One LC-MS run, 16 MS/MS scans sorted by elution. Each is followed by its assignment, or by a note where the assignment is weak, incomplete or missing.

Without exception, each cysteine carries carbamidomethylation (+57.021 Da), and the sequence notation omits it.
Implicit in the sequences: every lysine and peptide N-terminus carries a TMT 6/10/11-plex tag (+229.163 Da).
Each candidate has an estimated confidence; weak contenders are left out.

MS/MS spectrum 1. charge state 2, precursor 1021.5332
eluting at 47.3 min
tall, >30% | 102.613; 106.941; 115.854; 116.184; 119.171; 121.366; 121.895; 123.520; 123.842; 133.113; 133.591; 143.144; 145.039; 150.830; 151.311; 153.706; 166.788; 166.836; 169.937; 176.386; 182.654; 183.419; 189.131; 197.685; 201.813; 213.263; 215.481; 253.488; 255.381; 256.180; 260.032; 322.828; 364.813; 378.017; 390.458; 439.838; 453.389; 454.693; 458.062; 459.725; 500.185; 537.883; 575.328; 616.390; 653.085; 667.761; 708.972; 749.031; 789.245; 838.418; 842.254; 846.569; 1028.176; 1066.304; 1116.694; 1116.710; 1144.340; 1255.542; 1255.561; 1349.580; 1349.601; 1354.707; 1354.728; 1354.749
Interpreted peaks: none
Putative IDs: no peptide assigned

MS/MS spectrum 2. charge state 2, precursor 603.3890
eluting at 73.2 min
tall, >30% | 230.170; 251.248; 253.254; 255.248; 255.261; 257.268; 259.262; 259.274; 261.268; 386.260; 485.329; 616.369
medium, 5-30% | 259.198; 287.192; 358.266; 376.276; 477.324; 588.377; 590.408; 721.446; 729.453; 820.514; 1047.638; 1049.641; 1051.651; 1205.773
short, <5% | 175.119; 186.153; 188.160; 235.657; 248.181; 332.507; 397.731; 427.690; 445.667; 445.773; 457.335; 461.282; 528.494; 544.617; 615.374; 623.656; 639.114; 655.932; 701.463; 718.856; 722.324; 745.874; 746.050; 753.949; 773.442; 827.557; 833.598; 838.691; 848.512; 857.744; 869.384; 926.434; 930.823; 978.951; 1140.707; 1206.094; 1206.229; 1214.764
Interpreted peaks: none
Putative IDs: unidentified

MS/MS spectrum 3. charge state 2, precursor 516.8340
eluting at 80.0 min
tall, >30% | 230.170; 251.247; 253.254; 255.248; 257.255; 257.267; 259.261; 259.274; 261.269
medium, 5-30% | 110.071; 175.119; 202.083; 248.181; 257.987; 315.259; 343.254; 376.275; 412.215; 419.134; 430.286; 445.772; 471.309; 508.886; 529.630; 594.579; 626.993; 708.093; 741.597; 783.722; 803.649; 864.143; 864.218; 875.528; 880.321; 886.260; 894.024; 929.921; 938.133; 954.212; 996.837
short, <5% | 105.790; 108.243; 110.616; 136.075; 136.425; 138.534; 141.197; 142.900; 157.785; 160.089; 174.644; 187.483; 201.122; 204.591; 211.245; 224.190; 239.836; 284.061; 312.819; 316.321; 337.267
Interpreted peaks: none
Putative IDs: none found

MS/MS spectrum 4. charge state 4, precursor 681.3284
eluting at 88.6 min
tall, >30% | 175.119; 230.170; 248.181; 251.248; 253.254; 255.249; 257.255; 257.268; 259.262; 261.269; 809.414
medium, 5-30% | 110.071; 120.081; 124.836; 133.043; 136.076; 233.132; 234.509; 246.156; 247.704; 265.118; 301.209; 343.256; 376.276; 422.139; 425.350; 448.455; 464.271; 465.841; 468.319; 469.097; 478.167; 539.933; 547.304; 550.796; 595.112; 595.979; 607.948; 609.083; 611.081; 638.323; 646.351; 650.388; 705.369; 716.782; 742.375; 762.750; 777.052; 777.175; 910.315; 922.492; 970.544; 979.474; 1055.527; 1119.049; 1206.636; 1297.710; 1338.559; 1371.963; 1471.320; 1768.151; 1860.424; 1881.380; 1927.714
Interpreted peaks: none
Putative IDs: not identified

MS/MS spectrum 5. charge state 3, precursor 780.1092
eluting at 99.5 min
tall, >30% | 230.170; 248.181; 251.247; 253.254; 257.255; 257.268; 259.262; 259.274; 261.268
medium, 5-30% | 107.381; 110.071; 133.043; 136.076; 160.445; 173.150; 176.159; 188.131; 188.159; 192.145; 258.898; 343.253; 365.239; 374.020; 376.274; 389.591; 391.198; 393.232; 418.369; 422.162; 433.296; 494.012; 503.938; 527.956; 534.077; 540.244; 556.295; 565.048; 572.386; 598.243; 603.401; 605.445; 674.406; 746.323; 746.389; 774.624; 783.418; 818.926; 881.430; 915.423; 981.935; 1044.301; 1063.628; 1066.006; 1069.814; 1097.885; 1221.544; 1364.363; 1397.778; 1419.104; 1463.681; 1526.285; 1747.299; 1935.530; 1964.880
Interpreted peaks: 230.170 is tag ion, 556.295 is b2, 433.296 is y2, 603.401 is y4, 393.232 is b1, 376.274 is y1, 783.418 is b4, 133.043 is imm. C(cam), 365.239 is a1, 818.926 is b11 2+, 136.076 is imm. Y
Putative IDs: {"YYINVCRPVNQVGIGK": 0.90}
Modifications: only the fixed ones
Mass error: +1.1 ppm

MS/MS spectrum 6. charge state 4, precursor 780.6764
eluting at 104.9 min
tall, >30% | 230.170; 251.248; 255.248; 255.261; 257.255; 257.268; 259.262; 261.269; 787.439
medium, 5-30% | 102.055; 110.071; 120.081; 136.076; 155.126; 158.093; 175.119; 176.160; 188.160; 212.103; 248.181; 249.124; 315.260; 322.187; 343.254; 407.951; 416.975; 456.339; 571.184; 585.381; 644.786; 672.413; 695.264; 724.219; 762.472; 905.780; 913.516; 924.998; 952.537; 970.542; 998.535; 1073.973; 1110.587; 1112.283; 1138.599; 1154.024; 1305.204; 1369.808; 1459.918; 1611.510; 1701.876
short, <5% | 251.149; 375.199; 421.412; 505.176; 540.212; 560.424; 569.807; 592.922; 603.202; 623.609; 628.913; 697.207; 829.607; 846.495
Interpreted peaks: 787.439 is b5, 230.170 is tag ion, 322.187 is y2, 343.254 is b1, 175.119 is y1, 585.381 is b3, 952.537 is y6, 120.081 is imm. F, 456.339 is b2, 998.535 is b7, 913.516 is int(PETKID), 1138.599 is y8, 315.260 is a1, 672.413 is b4, 970.542 is a7, 102.055 is imm. E, 158.093 is y1-NH3, 569.807 is y8 2+
Putative IDs: {"LLESDPNAPETKIDADKSGEFR": 0.90}
Modifications: only the fixed ones
Mass error: +0.3 ppm

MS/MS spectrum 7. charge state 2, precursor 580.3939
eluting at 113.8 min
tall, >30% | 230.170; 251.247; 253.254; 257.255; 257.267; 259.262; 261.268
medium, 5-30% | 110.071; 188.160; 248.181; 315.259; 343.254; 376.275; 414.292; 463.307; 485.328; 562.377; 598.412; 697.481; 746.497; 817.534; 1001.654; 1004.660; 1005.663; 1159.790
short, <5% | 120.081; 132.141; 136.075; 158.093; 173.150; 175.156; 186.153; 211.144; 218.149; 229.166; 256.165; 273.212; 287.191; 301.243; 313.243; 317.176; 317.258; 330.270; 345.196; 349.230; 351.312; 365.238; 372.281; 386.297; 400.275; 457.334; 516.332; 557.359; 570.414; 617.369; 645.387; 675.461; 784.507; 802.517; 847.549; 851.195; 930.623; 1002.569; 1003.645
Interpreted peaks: 230.170 is tag ion, 485.328 is b3, 343.254 is b1, 598.412 is b4, 315.259 is a1, 376.275 is y1, 414.292 is b2, 562.377 is y3, 463.307 is y2, 817.534 is y6, 746.497 is y5, 697.481 is b5, 457.334 is a3, 675.461 is y4, 256.165 is int(AAI), 386.297 is a2, 784.507 is b6, 570.414 is a4, 365.238 is y5-NH3 2+
Putative IDs: {"LAAIVSK": 0.90}
Modifications: only the fixed ones
Mass error: -0.8 ppm

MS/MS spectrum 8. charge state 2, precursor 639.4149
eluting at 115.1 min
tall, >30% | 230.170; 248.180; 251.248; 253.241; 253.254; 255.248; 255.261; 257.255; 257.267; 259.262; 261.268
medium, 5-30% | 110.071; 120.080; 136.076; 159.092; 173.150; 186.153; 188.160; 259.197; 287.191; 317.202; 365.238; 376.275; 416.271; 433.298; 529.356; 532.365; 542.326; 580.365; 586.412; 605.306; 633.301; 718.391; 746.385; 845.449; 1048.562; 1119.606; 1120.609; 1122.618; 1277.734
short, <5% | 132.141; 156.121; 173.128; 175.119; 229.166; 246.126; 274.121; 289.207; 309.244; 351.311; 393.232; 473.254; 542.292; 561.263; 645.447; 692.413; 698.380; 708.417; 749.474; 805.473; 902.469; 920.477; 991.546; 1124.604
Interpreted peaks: 230.170 is tag ion, 376.275 is y1, 586.412 is y3, 529.356 is b3, 416.271 is b2, 136.076 is imm. Y, 317.202 is b1, 289.207 is a1, 692.413 is b4, 749.474 is y4
Putative IDs: {"SVLYPIK": 0.45}

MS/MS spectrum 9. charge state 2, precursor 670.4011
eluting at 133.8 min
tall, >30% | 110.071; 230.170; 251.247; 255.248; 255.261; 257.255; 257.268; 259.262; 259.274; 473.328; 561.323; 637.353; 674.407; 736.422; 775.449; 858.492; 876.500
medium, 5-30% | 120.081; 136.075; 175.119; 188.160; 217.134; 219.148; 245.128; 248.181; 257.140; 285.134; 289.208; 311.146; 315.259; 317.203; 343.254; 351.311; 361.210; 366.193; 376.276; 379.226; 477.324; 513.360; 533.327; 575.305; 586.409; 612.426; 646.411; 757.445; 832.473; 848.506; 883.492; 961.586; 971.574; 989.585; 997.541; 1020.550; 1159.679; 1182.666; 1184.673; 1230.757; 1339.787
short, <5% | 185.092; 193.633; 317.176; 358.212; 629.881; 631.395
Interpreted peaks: 230.170 is tag ion, 120.081 is imm. F, 136.075 is imm. Y, 175.119 is y1, 343.254 is b1, 315.259 is a1, 1339.787 is prec, 997.541 is y9, 513.360 is b3, 612.426 is b4
Putative IDs: {"IVAVYTFAAR": 0.40}
Likely also present: SPFITTIHFVCTK, 3+, precursor 670.38. Ions: 376.276 is y1, 477.324 is y2, 561.323 is b3, 637.353 is y3, 674.407 is b4, 736.422 is y4, 775.449 is b5, 876.500 is b6, 883.492 is y5, 989.585 is b7, 1020.550 is y6

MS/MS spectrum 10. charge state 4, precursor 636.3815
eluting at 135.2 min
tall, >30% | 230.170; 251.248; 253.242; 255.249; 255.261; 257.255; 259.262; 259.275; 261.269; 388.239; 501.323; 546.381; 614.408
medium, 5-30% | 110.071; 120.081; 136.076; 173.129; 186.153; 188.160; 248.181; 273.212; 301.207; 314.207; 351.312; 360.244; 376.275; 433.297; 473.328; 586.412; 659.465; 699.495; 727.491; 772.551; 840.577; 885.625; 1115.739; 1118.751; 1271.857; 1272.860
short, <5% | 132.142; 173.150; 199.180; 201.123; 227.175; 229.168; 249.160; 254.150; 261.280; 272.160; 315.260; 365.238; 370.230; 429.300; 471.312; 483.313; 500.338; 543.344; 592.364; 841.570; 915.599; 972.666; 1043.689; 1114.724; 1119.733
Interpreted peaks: none
Putative IDs: unknown
Seems to contain ions of: ASILILGK, 2+, precursor 636.94. Ions: 376.275 is y1, 388.239 is b2, 433.297 is y2, 501.323 is b3, 546.381 is y3, 614.408 is b4, 659.465 is y4, 727.491 is b5, 772.551 is y5, 840.577 is b6, 972.666 is y7

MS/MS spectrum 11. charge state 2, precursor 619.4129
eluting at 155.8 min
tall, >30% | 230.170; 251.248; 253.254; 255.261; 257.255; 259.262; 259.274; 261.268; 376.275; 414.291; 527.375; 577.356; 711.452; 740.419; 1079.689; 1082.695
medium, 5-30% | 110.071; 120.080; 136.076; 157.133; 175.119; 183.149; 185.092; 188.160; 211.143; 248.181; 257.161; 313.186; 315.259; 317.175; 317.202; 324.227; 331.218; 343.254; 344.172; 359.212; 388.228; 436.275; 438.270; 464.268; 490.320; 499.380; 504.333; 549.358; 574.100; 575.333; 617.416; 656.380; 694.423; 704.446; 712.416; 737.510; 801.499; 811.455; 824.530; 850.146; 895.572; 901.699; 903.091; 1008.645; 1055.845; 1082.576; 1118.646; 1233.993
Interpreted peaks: 230.170 is tag ion, 527.375 is b3, 414.291 is b2, 711.452 is y6, 895.572 is y8, 175.119 is y1, 737.510 is b5, 343.254 is b1, 315.259 is a1, 824.530 is y7, 438.270 is int(PLLN), 694.423 is y6-NH3, 388.228 is y3, 499.380 is a3, 257.161 is y2-NH3, 324.227 is int(IPL)
Putative IDs: {"IAIPLLNVR": 0.90}
Modifications: only the fixed ones
Mass error: -0.7 ppm

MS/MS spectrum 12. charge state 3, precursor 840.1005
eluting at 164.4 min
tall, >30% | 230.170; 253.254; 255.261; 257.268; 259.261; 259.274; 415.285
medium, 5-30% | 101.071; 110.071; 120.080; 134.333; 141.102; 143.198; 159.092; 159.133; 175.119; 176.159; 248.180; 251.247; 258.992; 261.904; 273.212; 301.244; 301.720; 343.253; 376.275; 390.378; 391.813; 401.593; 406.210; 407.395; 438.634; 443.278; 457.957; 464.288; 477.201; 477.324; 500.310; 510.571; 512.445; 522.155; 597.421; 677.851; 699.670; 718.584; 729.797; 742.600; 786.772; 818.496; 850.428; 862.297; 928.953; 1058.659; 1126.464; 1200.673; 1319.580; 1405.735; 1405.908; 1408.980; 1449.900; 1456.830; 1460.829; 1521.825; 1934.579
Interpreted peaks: none
Putative IDs: no reliable match

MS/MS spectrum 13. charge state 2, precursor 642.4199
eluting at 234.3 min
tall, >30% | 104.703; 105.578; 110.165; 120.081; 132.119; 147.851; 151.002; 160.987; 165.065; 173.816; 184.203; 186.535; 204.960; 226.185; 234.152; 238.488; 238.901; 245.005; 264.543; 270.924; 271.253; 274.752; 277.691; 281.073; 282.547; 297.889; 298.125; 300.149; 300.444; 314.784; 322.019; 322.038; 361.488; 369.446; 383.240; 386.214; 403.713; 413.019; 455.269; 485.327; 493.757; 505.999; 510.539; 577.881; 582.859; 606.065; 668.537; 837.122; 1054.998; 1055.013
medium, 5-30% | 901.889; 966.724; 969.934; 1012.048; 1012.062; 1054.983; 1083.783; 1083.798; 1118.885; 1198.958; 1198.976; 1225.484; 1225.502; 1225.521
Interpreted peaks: none
Putative IDs: no reliable match

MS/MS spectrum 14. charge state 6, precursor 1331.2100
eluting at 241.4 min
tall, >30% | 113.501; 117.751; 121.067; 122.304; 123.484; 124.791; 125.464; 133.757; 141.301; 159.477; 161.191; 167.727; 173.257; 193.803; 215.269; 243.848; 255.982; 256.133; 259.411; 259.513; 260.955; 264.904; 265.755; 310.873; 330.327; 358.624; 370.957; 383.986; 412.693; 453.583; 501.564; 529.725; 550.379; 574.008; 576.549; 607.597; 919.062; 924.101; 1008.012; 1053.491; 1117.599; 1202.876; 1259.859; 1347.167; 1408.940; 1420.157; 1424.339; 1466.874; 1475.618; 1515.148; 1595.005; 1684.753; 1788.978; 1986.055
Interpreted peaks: none
Putative IDs: no reliable match

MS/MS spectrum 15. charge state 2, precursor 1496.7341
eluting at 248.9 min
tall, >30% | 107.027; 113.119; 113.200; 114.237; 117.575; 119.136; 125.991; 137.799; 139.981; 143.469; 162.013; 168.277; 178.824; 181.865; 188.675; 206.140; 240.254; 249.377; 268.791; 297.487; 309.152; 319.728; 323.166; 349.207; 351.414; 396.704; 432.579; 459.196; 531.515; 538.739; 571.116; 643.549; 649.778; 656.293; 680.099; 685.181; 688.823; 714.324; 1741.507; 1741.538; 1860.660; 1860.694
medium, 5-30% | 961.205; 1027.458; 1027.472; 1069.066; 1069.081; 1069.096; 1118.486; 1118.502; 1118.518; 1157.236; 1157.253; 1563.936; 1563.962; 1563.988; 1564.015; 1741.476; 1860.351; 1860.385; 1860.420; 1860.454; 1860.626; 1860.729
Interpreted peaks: none
Putative IDs: unknown

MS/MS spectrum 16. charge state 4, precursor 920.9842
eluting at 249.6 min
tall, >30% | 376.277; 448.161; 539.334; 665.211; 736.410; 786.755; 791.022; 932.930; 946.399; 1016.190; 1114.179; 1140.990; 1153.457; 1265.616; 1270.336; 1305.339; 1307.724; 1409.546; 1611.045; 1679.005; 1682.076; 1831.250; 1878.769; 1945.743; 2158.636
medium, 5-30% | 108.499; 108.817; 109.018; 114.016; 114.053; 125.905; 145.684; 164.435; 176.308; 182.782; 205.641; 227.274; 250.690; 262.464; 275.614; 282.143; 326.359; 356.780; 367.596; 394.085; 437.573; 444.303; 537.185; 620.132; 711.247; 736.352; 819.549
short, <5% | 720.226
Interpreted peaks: none
Putative IDs: no peptide assigned

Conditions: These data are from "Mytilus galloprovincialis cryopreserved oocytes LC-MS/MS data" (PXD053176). Species of origin: Mytilus galloprovincialis. Protein extraction, acetone precipitation, TCEP reduction, iodoacetamide alkylation, trypsin digestion, TMT10plex labelling, multiplexing and pre-fractionation into 8 fractions; LC-ESI-MS/MS on an LTQ Orbitrap Elite. Sample details: material: oocytes; multiplexed conditions: seawater control, DMSO 1.5 M, ethylene glycol 1.5 M, each cryoprotectant with flash freezing or monitored slow freezing; fraction: 8. Digestion enzyme: trypsin. The instrument used was LTQ Orbitrap Elite.